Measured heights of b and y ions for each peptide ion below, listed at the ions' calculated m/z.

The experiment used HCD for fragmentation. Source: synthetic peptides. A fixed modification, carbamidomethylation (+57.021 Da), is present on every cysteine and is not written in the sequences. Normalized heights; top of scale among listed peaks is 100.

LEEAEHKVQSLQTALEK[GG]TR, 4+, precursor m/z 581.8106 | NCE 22
175.119 (2) <y1>, 243.134 (27) <b2>, 259.656 (6) <y3^2>, 276.167 (20) <y2>, 324.177 (15) <y4^2>, 372.177 (5) <b3>, 380.719 (45) <y5^2>, 416.238 (6) <y6^2>, 464.909 (9) <b12^3>, 466.762 (5) <y7^2>
468.743 (5) <b8^2>, 498.591 (17) <b13^3>, 518.305 (47) <y3>, 522.270 (10) <b14^3>, 530.791 (7) <y8^2>, 532.772 (2) <b9^2>, 559.965 (5) <b15^3>, 584.995 (6) <y14^3>, 602.979 (2) <b16^3>, 628.010 (4) <y15^3>
632.830 (6) <b11^2>, 647.347 (100) <y4>, 651.689 (10) <y16^3>, 683.692 (9) <b17^3>, 694.703 (45) <y17^3>, 696.859 (28) <b12^2>, 717.374 (4) <b18^3>, 737.717 (23) <y18^3>, 747.383 (59) <b13^2>, 760.431 (92) <y5>
782.902 (97) <b14^2>, 831.468 (14) <y6>, 839.444 (21) <b15^2>, 903.965 (7) <b16^2>, 932.516 (10) <y7>, 936.479 (14) <b8>

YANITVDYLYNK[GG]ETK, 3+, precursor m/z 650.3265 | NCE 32
147.113 (19) <y1>, 235.108 (37) <b2>, 248.160 (11) <y2>, 349.151 (31) <b3>, 377.203 (8) <y3>, 462.235 (8) <b4>, 563.282 (11) <b5>, 619.341 (23) <y4>, 644.314 (7) <y9^2>, 733.384 (49) <y5>
744.372 (13) <y11^2>, 777.378 (13) <b7>, 800.914 (5) <y12^2>, 896.447 (100) <y6>, 940.441 (9) <b8>, 1009.531 (35) <y7>, 1172.595 (25) <y8>, 1287.622 (41) <y9>, 1386.690 (12) <y10>, 1487.738 (15) <y11>

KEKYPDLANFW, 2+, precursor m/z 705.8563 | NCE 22
205.097 (29) <y1>, 258.145 (4) <b2>, 352.166 (47) <y2>, 386.240 (11) <b3>, 466.208 (7) <y3>, 530.277 (18) <b9^2>, 537.246 (4) <y4>, 549.303 (33) <b4>, 603.811 (100) <b10^2>, 650.330 (7) <y5>
761.383 (16) <b6>, 862.409 (33) <y7>, 874.467 (13) <b7>, 945.504 (27) <b8>, 1025.473 (11) <y8>, 1059.547 (44) <b9>, 1153.568 (9) <y9>, 1206.615 (31) <b10>, 1282.610 (16) <y10>

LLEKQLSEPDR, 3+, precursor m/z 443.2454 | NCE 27
175.119 (24) <y1>, 194.103 (18) <y3^2>, 227.175 (23) <b2>, 290.146 (5) <y2>, 356.218 (3) <b3>, 387.199 (100) <y3>, 406.747 (2) <b7^2>, 422.712 (1) <y7^2>, 484.313 (4) <b4>, 486.759 (29) <y8^2>
516.241 (28) <y4>, 551.280 (50) <y9^2>, 603.273 (57) <y5>, 607.822 (50) <y10^2>, 612.372 (17) <b5>, 716.357 (32) <y6>, 725.456 (5) <b6>, 812.488 (3) <b7>, 844.416 (27) <y7>, 972.511 (3) <y8>